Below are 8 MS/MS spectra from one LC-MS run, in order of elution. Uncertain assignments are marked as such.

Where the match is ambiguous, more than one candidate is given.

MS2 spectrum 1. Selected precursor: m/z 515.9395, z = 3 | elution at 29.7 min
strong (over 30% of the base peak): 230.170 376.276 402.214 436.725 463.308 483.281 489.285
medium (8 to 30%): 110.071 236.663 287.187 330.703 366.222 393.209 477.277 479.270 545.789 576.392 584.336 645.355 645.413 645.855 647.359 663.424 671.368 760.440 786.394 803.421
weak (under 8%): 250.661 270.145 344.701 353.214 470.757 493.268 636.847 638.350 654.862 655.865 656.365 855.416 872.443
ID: (tmt)-RNTSDS(ph)LSK(tmt) (almost certain)
Intensity explained: 66%
Peak assignments: 230.17 (cleaved tag), 250.66 (b2 2+), 344.70 (b4 2+), 376.28 (y1), 393.21 (b5-H2O 2+), 402.21 (b5 2+), 436.73 (b6-H3PO4 2+), 463.31 (y2), 483.28 (precursor-H3PO4 3+), 493.27 (b7-H3PO4 2+), 576.39 (y3), 584.34 (b3-NH3), 645.41 (y4-H3PO4), 671.37 (b4-NH3), 760.44 (y5-H3PO4), 786.39 (b5-NH3), 803.42 (b5), 872.44 (b6-H3PO4)

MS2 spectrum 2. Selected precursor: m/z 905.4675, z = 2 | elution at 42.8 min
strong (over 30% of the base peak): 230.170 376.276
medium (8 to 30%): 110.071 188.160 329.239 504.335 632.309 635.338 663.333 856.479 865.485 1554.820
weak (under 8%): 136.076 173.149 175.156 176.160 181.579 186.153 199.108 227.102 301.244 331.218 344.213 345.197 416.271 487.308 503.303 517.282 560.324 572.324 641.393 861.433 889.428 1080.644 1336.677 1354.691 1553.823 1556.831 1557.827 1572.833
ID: (tmt)-TGEDYK(tmt)S(ph)DK(tmt) (almost certain)
Intensity explained: 50%
Peak assignments: 136.08 (Y immonium), 230.17 (cleaved tag), 331.22 (b1), 376.28 (y1), 517.28 (b3), 560.32 (y3-H3PO4), 632.31 (b4), 856.48 (precursor-H3PO4 2+), 1080.64 (y5-H3PO4), 1336.68 (b8-H3PO4)

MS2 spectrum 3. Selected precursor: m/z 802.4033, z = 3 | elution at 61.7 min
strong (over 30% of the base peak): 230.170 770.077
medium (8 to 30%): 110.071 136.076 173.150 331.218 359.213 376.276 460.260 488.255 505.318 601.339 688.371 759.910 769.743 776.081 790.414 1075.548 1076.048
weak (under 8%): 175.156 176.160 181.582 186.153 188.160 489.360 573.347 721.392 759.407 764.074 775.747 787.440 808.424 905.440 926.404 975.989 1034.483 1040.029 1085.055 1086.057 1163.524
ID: (tmt)-EELSVK(tmt)EEDS(ph)SEEK(tmt) (highly likely) or (tmt)-EELSVK(tmt)EEDSS(ph)EEK(tmt) (less likely)
Intensity explained: 63%
Peak assignments for the first candidate: 230.17 (cleaved tag), 331.22 (a1), 359.21 (b1), 376.28 (y1), 460.26 (a2), 488.26 (b2), 505.32 (y2), 573.35 (a3), 601.34 (b3), 688.37 (b4), 721.39 (y4), 759.41 (b9 2+), 759.91 (b9 2+ 13C), 769.74 (precursor-H3PO4 3+), 787.44 (b5), 790.41 (y5-H3PO4), 905.44 (y6-H3PO4), 1034.48 (y7-H3PO4), 1163.52 (y8-H3PO4)

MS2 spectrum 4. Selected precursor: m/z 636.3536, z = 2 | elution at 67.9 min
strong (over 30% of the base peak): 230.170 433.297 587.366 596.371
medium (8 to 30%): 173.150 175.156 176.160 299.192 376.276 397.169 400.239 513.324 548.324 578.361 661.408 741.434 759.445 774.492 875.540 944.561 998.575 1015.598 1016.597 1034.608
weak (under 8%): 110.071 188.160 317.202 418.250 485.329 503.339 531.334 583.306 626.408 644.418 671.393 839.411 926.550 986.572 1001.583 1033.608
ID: (tmt)-S(ph)TIIDGK(tmt) (almost certain)
Intensity explained: 51%
Peak assignments: 230.17 (cleaved tag), 376.28 (y1), 397.17 (b1), 400.24 (b2-H3PO4), 433.30 (y2), 513.32 (b3-H3PO4), 548.32 (y3), 583.31 (a3), 587.37 (precursor-H3PO4 2+), 626.41 (b4-H3PO4), 661.41 (y4), 741.43 (b5-H3PO4), 774.49 (y5), 839.41 (b5), 875.54 (y6)

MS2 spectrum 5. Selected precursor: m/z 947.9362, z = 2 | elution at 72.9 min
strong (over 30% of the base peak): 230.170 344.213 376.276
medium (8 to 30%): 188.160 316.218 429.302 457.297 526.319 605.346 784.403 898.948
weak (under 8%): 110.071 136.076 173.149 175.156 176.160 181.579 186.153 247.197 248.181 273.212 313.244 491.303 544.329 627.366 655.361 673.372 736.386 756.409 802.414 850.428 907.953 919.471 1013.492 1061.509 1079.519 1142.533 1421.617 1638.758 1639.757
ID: (tmt)-NIS(ph)EEYNMNDK(tmt) (almost certain)
Intensity explained: 76%
Peak assignments: 136.08 (Y immonium), 230.17 (cleaved tag), 316.22 (a1), 344.21 (b1), 376.28 (y1), 429.30 (a2), 457.30 (b2), 491.30 (y2), 526.32 (b3-H3PO4), 605.35 (y3), 655.36 (b4-H3PO4), 736.39 (y4), 784.40 (b5-H3PO4), 850.43 (y5), 898.95 (precursor-H3PO4 2+), 1013.49 (y6), 1061.51 (b7-H3PO4), 1142.53 (y7), 1421.62 (b10-H3PO4)

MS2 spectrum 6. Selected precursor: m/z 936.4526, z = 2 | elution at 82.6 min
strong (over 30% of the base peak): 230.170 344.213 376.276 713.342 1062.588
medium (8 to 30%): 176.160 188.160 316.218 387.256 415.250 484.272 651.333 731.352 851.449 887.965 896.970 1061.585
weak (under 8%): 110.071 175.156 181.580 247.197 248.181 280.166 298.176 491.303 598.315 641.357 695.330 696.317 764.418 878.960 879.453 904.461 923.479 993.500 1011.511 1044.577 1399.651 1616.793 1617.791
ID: (tmt)-NAS(ph)NDPLSIC(cam)DK(tmt) (almost certain)
Intensity explained: 67%
Peak assignments: 230.17 (cleaved tag), 280.17 (int(PLS-H2O)), 298.18 (int(PLS)), 316.22 (a1), 344.21 (b1), 376.28 (y1), 387.26 (a2), 415.25 (b2), 484.27 (b3-H3PO4), 491.30 (y2), 598.32 (b4-H3PO4), 651.33 (y3), 713.34 (b5-H3PO4), 764.42 (y4), 851.45 (y5), 923.48 (b7-H3PO4), 1061.59 (y7)

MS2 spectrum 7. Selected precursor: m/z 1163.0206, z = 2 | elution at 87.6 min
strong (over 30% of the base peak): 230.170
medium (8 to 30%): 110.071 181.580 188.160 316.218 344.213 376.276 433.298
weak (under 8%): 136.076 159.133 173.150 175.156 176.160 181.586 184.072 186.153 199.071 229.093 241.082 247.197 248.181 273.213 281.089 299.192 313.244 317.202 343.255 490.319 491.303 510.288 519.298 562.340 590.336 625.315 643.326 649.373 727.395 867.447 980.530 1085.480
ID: (tmt)-NM(ox)TDEES(ph)NVISMSEGK(tmt) (about even) or (tmt)-NM(ox)T(ph)DEESNVISMSEGK(tmt) (less likely)
Peak assignments for the first candidate: 230.17 (cleaved tag), 316.22 (a1), 344.21 (b1), 376.28 (y1), 433.30 (y2), 562.34 (y3), 643.33 (b4-CH4SO), 649.37 (y4), 867.45 (y6), 980.53 (y7)

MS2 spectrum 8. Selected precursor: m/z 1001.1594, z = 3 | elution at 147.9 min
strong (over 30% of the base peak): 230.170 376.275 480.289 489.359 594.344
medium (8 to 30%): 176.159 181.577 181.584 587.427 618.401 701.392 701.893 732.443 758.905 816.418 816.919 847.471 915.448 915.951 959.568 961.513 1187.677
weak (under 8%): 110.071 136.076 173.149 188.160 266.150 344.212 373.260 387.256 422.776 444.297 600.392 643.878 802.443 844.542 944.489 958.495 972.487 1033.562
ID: (tmt)-K(tmt)WADIDVDDDES(ph)INDNEIK(tmt) (almost certain)
Intensity explained: 84%
Peak assignments: 230.17 (cleaved tag), 376.28 (y1), 387.26 (b2 2+), 422.78 (b3 2+), 480.29 (b4 2+), 489.36 (y2), 587.43 (b1), 594.34 (b6 2+), 600.39 (y3-H2O), 618.40 (y3), 643.88 (b7 2+), 701.39 (b8 2+), 701.89 (b8 2+ 13C), 732.44 (y4), 758.91 (b9 2+), 816.42 (b10 2+), 816.92 (b10 2+ 13C), 844.54 (b3), 847.47 (y5), 915.45 (b12-H3PO4 2+), 915.95 (b12-H3PO4 2+ 13C), 944.49 (y6-NH3), 959.57 (b4), 961.51 (y6), 1187.68 (b6)

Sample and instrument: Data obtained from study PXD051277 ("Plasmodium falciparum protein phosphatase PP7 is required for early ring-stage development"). Sampled organism(s): Plasmodium falciparum 3D7. Sample details: strain: 3D7 DiCre PP7-HA:loxP; material: schizonts (saponin-lysed parasite pellet); medium: RPMI 1640 with Albumax II in human erythrocytes; extract: SMOAC phosphopeptide enrichment, basic reversed-phase fractionation; tmt channels: vehicle (DMSO) vs rapamycin-induced PP7 disruption, 5 each; fraction: fraction 4. Digestion was done with trypsin. Fragment spectra were generated by HCD and measured on Orbitrap Eclipse.